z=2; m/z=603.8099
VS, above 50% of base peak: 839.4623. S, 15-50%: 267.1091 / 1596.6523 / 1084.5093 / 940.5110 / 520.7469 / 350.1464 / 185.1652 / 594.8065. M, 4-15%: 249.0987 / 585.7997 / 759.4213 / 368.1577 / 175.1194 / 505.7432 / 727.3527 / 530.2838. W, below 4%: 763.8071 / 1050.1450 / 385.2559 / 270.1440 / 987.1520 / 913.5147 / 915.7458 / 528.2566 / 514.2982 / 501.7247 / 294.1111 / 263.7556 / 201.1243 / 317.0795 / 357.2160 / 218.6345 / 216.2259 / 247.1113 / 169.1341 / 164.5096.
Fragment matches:
* 175.1194 = y1
* 249.0987 = b2-H2O
* 267.1091 = b2
* 350.1464 = b3-H2O
* 368.1577 = b3
* 385.2559 = y3
* 514.2982 = y4
* 530.2838 = y9-H2O++
* 594.8065 = precursor-H2O++
* 839.4623 = y7
* 940.5110 = y8
Putative peptide: EHTPVEEPLR
Confidence: firm, 99%
Chemical formula: C52H83N15O18; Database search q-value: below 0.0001; Protein match: Calmodulin-regulated spectrin-associated protein 1 (Camsap1, A2AHC3); Neutral mass: 1205.605 Da

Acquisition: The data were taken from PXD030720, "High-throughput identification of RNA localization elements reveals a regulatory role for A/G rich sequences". The sample was prepared from Mus musculus. The study identifies RNA sequence elements in mouse 3′ UTRs that direct transcripts to neurites, using a massively parallel reporter assay in neuronal cell lines. Proteins binding the identified localization elements were found by pull-down with desthiobiotinylated RNA probes from lysates of differentiated CAD or N2a cells, followed by LC-MS/MS. Sample details: material: RNA pull-down eluate from differentiated neuronal cell lysate; extract: desthiobiotinylated RNA affinity purification. Proteins were cut into peptides with trypsin. Source instrument: Q Exactive HF. Multiply charged fragments may be listed at their singly charged m/z, since the data were charge-deconvoluted.